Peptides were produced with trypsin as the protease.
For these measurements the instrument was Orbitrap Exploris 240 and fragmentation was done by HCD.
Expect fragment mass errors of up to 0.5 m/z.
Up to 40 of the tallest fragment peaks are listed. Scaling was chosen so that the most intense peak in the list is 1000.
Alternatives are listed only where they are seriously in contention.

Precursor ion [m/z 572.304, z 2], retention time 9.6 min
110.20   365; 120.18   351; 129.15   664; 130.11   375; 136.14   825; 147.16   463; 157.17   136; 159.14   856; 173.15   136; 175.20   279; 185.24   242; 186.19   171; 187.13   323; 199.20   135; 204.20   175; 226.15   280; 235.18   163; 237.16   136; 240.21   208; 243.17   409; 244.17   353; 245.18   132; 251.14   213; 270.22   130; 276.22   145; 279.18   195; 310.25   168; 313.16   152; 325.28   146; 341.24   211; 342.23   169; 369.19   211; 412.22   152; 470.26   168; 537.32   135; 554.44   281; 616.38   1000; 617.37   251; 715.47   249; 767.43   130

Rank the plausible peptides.
SVNQVPTAAEK
Chance of being right: 99%
Other candidates: -

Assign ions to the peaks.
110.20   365 unknown; 120.18   351 unknown; 129.15   664 y1-H2O; 130.11   375 unknown; 136.14   825 unknown; 147.16   463 y1; 157.17   136 unknown; 159.14   856 a2; 173.15   136 unknown; 175.20   279 unknown; 185.24   242 unknown; 186.19   171 unknown; 187.13   323 b2; 199.20   135 unknown; 204.20   175 unknown; 226.15   280 unknown; 235.18   163 unknown; 237.16   136 unknown; 240.21   208 unknown; 243.17   409 unknown; 244.17   353 unknown; 245.18   132 unknown; 251.14   213 unknown; 270.22   130 unknown; 276.22   145 y2; 279.18   195 unknown; 310.25   168 unknown; 313.16   152 unknown; 325.28   146 unknown; 341.24   211 unknown; 342.23   169 unknown; 369.19   211 unknown; 412.22   152 b4-NH3; 470.26   168 unknown; 537.32   135 unknown; 554.44   281 unknown; 616.38   1000 y6; 617.37   251 y6 13C; 715.47   249 y7; 767.43   130 unknown

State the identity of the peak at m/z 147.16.
The ion observed at m/z 147.16 is y1. It represents the last residue (K), charge 1+.

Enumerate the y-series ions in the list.
y1, y2, y6 and y7.

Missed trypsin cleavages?
There are none.

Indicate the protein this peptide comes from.
Fasciclin-1 isoform X5 (LOC411344, A0A7M7MN20), residues 416 to 426.